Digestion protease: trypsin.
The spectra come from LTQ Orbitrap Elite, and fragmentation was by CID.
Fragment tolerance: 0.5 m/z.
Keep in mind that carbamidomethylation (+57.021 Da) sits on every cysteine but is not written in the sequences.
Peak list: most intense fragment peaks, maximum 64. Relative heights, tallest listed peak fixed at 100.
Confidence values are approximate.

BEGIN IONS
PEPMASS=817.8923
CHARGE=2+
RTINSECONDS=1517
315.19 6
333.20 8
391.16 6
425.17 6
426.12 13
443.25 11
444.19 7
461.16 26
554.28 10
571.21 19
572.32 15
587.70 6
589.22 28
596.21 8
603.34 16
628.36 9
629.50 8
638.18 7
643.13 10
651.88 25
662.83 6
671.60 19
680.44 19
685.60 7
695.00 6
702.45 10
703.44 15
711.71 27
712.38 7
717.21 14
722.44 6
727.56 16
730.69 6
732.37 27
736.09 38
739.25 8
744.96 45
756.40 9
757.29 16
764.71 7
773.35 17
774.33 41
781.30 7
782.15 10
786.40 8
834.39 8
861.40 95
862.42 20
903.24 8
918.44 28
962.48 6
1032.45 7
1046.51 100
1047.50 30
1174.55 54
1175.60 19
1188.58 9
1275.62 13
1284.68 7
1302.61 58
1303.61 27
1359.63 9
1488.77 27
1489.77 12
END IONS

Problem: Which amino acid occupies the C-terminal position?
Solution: Glutamine (Q)

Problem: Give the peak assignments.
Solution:
333.20 → y3 +GEQ
461.16 → y4 +Q
589.22 → y5 +Q
717.21 → y6 +Q
774.33 → y7 +G
903.24 → y8 +E
1032.45 → y9 +E
1188.58 → y10 +R
1275.62 → y11 +S
638.18 → y11^2+
711.71 → y12^2+ +F
603.34 → b5
732.37 → b6 +E
861.40 → b7 +E
918.44 → b8 +G
1046.51 → b9 +Q
1174.55 → b10 +Q
1302.61 → b11 +Q
651.88 → b11^2+
1359.63 → b12 +G
680.44 → b12^2+
1488.77 → b13 +E
744.96 → b13^2+
315.19 → y3-18
571.21 → y5-18
757.29 → y7-17
1284.68 → b11-18
862.42 → b7 iso1
1047.50 → b9 iso1
1175.60 → b10 iso1
1303.61 → b11 iso1
1489.77 → b13 iso1

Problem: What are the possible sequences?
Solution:
  VLFSREEGQQQGEQ (prob. 99%)

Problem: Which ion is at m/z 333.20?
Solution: The peak at m/z 333.20 belongs to y3, i.e. the last 3 residues (GEQ), charge 1+.

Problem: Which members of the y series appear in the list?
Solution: y3, y4, y5, y6, y7, y8, y9, y10, y11 and y12.

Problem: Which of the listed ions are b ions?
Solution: b5, b6, b7, b8, b9, b10, b11, b12 and b13.